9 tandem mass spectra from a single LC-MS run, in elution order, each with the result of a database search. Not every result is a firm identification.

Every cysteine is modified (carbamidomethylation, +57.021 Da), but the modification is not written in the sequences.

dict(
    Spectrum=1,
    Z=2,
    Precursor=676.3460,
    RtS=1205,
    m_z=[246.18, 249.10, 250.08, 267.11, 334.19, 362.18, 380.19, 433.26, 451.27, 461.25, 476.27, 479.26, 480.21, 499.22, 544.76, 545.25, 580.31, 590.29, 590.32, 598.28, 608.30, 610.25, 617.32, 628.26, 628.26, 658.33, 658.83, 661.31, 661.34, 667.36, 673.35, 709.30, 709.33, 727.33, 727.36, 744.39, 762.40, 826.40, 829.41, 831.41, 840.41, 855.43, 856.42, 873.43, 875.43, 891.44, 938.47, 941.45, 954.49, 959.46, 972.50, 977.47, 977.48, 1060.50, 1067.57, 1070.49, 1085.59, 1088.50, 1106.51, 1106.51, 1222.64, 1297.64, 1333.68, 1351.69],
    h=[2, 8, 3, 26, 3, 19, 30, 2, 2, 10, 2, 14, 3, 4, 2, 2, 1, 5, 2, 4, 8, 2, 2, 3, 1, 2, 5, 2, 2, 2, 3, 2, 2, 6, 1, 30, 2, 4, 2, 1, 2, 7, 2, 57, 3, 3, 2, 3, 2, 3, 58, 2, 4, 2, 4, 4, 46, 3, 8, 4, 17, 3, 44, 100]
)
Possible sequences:
1. EHLVEAT[Dehydrated]NTEVK [90%]
Order not fixed by the main ion series: V11-K12
Peak labels: {"y2": 246.18, "y4": 476.27, "y5": 590.32, "y6": 673.35, "y7": 744.39, "y8": 873.43, "y9": 972.50, "y10": 1085.59, "y11": 1222.64, "b2": 267.11, "b3": 380.19, "b4": 479.26, "b5": 608.30, "b9": 977.47, "b10": 1106.51, "y7-NH3": 727.36, "y8-H2O": 855.43, "y9-H2O": 954.49, "y10-H2O": 1067.57, "b2-H2O": 249.10, "b3-H2O": 362.18, "b4-H2O": 461.25, "b5-H2O": 590.29, "b6-H2O": 661.34, "b9-H2O": 959.46, "b10-H2O": 1088.50, "b10-H2O++": 544.76, "a4": 451.27, "a5": 580.31, "p": 1351.69, "b10-H2O++ isotope": 545.25}

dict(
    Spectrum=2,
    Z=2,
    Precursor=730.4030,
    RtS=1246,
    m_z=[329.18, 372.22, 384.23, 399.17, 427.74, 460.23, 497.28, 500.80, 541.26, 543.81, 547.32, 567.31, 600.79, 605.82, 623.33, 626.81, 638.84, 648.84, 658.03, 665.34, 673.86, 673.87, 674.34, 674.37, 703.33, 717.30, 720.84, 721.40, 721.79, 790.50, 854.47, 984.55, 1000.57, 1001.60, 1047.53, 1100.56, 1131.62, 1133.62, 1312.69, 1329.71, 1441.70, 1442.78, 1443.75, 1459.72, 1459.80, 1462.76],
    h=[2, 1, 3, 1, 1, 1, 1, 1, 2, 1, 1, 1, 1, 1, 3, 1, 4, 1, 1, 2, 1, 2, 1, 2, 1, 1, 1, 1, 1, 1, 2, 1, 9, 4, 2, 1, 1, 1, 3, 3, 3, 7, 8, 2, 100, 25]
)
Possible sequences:
1. ITNMPN[Deamidated]KLGTNKK [75%]
2. something else [25%]
Peak labels: {"y5": 547.32, "y9": 1000.57, "y9++": 500.80, "y10": 1131.62, "y11++": 623.33, "y12++": 673.86, "b3": 329.18, "b4": 460.23, "y3-NH3": 372.22, "y12-NH3": 1329.71, "y12-NH3++": 665.34, "b12-NH3++": 648.84, "p-H2O++": 721.40, "p": 1459.80}

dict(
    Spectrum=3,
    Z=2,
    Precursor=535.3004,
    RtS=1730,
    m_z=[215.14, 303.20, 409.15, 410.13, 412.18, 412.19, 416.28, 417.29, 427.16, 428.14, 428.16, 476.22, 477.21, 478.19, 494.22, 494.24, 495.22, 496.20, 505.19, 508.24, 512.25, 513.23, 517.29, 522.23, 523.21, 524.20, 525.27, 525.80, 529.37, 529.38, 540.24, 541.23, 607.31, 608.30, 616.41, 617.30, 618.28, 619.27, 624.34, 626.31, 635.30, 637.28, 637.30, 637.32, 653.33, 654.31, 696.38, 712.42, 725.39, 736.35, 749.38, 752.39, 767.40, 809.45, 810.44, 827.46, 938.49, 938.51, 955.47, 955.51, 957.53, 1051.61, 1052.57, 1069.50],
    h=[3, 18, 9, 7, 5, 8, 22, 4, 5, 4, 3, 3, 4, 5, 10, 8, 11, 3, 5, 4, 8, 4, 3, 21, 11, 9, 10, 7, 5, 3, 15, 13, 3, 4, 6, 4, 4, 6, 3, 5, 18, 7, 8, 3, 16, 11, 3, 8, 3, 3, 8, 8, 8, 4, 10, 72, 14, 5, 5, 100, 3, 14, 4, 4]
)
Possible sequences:
1. LENN[Ammonia-loss]SIIVGK [45%]
2. LEN[Ammonia-loss]NSIIVGK [25%]
3. something else [30%]
The site of the modification is ambiguous.
Peak labels, taking the likeliest candidate: {"y3": 303.20, "y4": 416.28, "y5": 529.37, "y6": 616.41, "y8": 827.46, "b5": 541.23, "b6": 654.31, "b7": 767.40, "y8-H2O": 809.45, "y8-NH3": 810.44, "y9-H2O": 938.49, "b5-H2O": 523.21, "b5-NH3": 524.20, "b6-NH3": 637.28, "b7-H2O": 749.38, "a2": 215.14, "a5": 513.23, "a6": 626.31, "NN[Ammonia-loss]SI internal": 412.19, "ENN[Ammonia-loss]S internal": 428.14}

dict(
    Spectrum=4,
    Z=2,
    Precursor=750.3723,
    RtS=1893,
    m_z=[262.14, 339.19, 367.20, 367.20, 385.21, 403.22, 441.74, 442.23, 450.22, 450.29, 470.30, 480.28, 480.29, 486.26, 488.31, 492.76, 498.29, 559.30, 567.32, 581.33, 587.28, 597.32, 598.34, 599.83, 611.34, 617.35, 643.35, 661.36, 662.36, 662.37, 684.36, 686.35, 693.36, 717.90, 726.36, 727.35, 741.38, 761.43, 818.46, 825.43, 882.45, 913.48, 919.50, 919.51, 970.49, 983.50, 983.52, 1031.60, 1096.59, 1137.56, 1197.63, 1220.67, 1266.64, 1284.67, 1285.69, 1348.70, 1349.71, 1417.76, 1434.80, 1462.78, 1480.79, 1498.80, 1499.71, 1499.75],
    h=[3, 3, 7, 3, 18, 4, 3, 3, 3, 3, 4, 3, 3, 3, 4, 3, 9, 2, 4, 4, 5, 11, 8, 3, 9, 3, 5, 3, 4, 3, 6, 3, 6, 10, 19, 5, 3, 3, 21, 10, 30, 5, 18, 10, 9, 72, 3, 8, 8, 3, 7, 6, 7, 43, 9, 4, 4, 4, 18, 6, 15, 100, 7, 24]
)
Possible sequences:
1. TQ[Deamidated]DALGNIVHSTDK [60%]
2. something else [40%]
Peak labels: {"y2": 262.14, "y4": 450.22, "y5": 587.28, "y6": 686.35, "y9": 970.49, "b9": 913.48, "b11": 1137.56, "p-H2O++": 741.38}

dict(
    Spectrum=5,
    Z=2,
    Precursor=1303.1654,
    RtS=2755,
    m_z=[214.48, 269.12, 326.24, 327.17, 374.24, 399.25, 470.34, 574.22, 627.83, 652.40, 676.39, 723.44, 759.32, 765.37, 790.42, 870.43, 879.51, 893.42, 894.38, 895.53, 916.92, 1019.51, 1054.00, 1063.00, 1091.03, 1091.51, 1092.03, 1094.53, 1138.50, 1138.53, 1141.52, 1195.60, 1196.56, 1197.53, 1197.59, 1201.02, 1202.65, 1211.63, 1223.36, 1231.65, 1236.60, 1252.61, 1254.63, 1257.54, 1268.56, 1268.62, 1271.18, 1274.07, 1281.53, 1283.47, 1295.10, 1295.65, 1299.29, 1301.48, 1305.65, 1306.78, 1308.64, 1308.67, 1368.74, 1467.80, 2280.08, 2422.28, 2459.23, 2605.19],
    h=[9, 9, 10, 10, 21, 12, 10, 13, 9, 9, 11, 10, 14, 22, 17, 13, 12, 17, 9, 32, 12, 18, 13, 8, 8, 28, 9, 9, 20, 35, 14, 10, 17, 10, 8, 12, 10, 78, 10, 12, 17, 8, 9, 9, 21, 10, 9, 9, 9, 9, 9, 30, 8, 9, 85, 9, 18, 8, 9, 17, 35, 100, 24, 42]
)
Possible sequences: unidentified

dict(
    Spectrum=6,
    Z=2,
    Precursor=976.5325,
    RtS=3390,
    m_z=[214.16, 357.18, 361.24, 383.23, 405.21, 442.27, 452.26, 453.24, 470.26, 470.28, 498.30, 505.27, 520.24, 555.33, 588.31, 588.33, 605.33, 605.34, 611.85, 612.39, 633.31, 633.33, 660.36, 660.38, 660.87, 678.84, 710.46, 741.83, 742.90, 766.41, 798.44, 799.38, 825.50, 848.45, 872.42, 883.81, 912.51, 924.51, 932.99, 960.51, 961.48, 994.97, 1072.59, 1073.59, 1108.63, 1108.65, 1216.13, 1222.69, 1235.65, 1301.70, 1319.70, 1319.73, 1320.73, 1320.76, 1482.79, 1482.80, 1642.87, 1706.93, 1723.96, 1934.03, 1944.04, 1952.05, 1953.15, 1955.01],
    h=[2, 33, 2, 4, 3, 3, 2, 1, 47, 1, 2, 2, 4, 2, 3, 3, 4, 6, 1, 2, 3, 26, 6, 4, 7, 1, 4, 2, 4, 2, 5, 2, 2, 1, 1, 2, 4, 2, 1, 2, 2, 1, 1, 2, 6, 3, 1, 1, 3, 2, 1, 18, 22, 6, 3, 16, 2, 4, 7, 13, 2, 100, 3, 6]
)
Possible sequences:
1. DIQLYPNPVSDVLHITK [99%]
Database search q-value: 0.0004; Peptide ends: one end was not made by the enzyme; Order not fixed by the main ion series: D1-I2, P8-V9, V12-L13, I15-K17
Peak labels: {"y3": 361.24, "y4": 498.30, "y6": 710.46, "y7": 825.50, "y8": 912.51, "y10": 1108.63, "y11": 1222.69, "y11++": 611.85, "y12": 1319.73, "y12++": 660.36, "y13": 1482.80, "y14++": 798.44, "y15": 1723.96, "b3": 357.18, "b4": 470.26, "b5": 633.33, "y12-H2O": 1301.70, "y15-NH3": 1706.93, "b4-H2O": 452.26, "b4-NH3": 453.24, "a5": 605.33, "p": 1952.05, "QLY internal": 405.21, "y12++ isotope": 660.87, "y12 isotope": 1320.73}

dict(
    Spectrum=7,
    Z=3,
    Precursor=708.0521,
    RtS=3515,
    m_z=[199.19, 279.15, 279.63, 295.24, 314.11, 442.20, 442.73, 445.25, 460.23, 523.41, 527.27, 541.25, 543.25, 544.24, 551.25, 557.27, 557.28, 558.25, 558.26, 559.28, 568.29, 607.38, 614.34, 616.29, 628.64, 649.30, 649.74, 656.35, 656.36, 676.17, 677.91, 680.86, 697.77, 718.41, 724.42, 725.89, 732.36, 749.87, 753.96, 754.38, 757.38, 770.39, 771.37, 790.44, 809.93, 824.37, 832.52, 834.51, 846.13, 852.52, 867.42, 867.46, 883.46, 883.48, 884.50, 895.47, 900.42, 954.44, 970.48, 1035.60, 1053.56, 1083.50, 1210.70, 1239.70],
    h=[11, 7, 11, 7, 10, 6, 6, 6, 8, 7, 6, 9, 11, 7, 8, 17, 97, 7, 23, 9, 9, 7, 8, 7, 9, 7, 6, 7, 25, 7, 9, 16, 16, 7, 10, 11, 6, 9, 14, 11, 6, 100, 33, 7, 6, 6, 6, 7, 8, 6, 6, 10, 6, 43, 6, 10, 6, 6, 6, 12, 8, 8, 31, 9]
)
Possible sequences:
1. IIILGN[Deamidated]LGGSNWINVPNNGR [55%]
2. IIILGNLGGSN[Deamidated]WINVPNNGR [20%]
3. something else [25%]
The site of the modification is ambiguous.
Peak labels, taking the likeliest candidate: {"y4": 460.23, "y5": 557.28, "y6": 656.35, "y7": 770.39, "y8": 883.48, "b9": 852.52, "b6-H2O": 607.38, "b9-H2O": 834.51}

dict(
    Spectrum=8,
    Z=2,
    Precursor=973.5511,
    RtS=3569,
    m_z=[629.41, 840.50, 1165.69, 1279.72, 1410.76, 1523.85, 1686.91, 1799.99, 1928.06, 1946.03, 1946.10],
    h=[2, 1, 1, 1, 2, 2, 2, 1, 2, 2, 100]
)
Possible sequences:
1. RIVLFPNPVENMLYIK [90%]
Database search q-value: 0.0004; Peptide ends: one end was not made by the enzyme; Order not fixed by the main ion series: R1-F5, P6-N7, P8-E10
Peak labels: {"b5": 629.41, "b7": 840.50, "b10": 1165.69, "b11": 1279.72, "b12": 1410.76, "b13": 1523.85, "b14": 1686.91, "b15": 1799.99, "p": 1946.10}

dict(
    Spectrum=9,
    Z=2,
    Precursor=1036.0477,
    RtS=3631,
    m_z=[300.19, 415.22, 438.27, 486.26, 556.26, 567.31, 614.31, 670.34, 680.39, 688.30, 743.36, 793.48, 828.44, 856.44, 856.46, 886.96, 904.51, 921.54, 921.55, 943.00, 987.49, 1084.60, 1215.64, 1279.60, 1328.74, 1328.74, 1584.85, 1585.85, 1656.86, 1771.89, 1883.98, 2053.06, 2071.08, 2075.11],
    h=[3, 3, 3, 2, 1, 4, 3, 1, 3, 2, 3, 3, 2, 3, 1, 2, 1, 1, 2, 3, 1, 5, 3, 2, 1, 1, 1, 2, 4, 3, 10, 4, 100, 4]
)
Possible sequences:
1. SVIDAQQ[Deamidated]LMYQLLEYKK [95%]
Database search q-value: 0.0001; Order not fixed by the main ion series: S1-V2, Y15-K17
Peak labels: {"y3": 438.27, "y4": 567.31, "y5": 680.39, "y6": 793.48, "y7": 921.54, "y8": 1084.60, "y9": 1215.64, "y10": 1328.74, "y12": 1585.85, "y13": 1656.86, "y14": 1771.89, "y15++": 943.00, "b3": 300.19, "b4": 415.22, "b5": 486.26, "b6": 614.31, "b7": 743.36, "b8": 856.44, "b9": 987.49, "y7-NH3": 904.51, "p": 2071.08}

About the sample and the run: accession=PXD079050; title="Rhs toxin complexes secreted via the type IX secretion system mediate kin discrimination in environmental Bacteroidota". The sample originates from Chryseobacterium nematophagum. The study asks how Rhs toxin complexes (RtnA, RtnB, RtnC) of Chryseobacterium nematophagum are secreted and whether secretion depends on the type IX secretion system. Culture supernatant proteins (secretomes) from wild type and a T9SS mutant were compared by label-free proteomics, three replicates each. Sample conditions: material: culture supernatant (secreted proteins); genotype: wild type; time: overnight culture; extract: TCA precipitation. Digested with trypsin. Run on timsTOF HT.